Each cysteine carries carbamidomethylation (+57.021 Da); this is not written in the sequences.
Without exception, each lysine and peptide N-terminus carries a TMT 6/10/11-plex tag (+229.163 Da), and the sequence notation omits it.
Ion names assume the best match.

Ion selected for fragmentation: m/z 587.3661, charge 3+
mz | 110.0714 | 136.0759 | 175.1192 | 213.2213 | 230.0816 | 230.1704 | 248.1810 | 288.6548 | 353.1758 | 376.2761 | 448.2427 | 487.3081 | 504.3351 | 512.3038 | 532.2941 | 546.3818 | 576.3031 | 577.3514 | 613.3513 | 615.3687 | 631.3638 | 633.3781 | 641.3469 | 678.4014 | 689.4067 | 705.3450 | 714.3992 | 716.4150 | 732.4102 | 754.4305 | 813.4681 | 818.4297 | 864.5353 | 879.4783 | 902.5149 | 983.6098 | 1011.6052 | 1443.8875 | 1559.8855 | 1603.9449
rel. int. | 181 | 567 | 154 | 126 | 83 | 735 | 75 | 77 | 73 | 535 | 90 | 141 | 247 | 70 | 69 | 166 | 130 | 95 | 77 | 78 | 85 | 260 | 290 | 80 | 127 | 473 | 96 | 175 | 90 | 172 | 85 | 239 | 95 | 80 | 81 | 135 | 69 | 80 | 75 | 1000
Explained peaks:
tag ion: 230.1704
y1: 376.2761
b3: 532.2941
y3: 546.3818
b4-H2O: 613.3513
b4: 631.3638
b5-H2O: 714.3992
b5: 732.4102
b6-H2O: 813.4681
b7: 902.5149
y12: 1443.8875
Putative IDs:
- STNVTVAAAR(me)GIK | 85%
Mods: methylation on R10
Chemical formula: C71[13C]8H140N20[15N]2O22
Mass error: +2.4 ppm
Intensity explained: 28%
From protein: DBIRD complex subunit ZNF326 (ZNF326, Q5BKZ1)
Residues: 226-238
Taxon: Homo sapiens
Residues whose order the peaks leave open: T2-N3, V6-A7, A8-R10, G11-I12

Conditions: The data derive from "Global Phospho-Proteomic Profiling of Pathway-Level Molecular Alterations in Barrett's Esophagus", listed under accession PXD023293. Taxon: Homo sapiens. Sample conditions: material: esophageal biopsy; multiplexed: Barrett's esophagus, paired adjacent normal and non-Barrett's control biopsies. Enzyme: trypsin. Analysis was carried out on Q Exactive HF-X. These are deconvoluted peaks, so an ion of higher charge, the precursor included, can appear at its 1+ m/z.